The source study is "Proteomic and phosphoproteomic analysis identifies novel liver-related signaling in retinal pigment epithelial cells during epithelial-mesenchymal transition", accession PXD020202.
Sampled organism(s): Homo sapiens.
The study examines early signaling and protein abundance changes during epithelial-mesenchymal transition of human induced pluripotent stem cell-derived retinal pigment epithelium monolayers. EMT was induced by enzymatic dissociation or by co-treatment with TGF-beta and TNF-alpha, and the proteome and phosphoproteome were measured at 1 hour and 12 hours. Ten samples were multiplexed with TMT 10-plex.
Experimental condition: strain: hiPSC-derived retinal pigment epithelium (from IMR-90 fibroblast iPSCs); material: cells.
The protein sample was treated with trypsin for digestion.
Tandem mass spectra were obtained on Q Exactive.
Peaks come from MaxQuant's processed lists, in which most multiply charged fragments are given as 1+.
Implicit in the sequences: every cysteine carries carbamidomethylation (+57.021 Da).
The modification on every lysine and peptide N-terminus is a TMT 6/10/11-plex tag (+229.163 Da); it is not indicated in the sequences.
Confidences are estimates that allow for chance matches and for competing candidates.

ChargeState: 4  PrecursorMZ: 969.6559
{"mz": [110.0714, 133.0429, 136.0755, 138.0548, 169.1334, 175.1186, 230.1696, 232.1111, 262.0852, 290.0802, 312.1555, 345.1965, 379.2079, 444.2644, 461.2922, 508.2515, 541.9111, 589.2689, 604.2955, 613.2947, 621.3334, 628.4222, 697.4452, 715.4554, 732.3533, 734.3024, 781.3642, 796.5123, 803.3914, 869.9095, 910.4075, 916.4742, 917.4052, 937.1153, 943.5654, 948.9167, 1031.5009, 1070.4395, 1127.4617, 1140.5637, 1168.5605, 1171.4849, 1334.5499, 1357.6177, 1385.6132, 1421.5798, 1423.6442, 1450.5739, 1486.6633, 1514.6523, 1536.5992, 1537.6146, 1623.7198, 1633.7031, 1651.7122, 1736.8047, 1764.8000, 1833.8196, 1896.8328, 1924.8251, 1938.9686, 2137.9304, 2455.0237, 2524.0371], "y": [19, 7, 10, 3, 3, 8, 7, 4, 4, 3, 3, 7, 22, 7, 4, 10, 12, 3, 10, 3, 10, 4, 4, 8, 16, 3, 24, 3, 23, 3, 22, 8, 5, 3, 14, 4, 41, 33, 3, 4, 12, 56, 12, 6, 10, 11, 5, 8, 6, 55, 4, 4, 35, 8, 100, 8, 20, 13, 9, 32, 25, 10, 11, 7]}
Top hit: DVCQAIDHGCEHICVNSDDSYTCECLEGFR (very high, 99%)
Explained intensity: 84%; Backbone bonds with an ion: 26 of 29; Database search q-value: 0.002; Organism: Homo sapiens; Observed mass: 3874.594 Da
Matched peaks: 175.1186 = y1 | 379.2079 = y3 | 508.2515 = y4 | 621.3334 = y5 | 781.3642 = y6 | 910.4075 = y7 | 1070.4395 = y8 | 1171.4849 = y9 | 1334.5499 = y10 | 1421.5798 = y11 | 1536.5992 = y12 | 345.1965 = b1 | 444.2644 = b2 | 604.2955 = b3 | 732.3533 = b4 | 803.3914 = b5 | 916.4742 = b6 | 1031.5009 = b7 | 1168.5605 = b8 | 613.2947 = b9++ | 1385.6132 = b10 | 1514.6523 = b11 | 1651.7122 = b12 | 1764.8000 = b13 | 1924.8251 = b14 | 2137.9304 = b16 | 2455.0237 = b19 | 1633.7031 = b12-H2O | 2524.0371 = b20-H2O | 1140.5637 = a8 | 1357.6177 = a10 | 1486.6633 = a11 | 1623.7198 = a12 | 1736.8047 = a13 | 1896.8328 = a14 | 262.0852 = int(TC) | 290.0802 = int(CE) | 110.0714 = Imm-H | 133.0429 = Imm-C(cam) | 136.0755 = Imm-Y | 230.1696 = intact tag | 1537.6146 = y12 isotope